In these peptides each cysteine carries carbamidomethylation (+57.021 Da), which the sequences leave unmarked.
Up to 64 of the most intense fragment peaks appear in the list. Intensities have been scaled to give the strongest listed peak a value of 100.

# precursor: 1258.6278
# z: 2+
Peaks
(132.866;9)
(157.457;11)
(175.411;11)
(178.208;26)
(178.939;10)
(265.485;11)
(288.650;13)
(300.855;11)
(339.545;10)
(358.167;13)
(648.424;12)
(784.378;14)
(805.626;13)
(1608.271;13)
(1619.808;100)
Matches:
- EDLLNQALPICPSLFDWTANAK (possible, 60%)
Ion assignments: y14 = 1619.81; b3 = 358.17; b7 = 784.38

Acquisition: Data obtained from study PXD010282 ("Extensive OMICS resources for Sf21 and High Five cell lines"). Species in the dataset: Spodoptera frugiperda and Trichoplusia ni. Enzyme used for proteolysis: trypsin. The software merged each recognised isotope cluster into one peak at charge 1.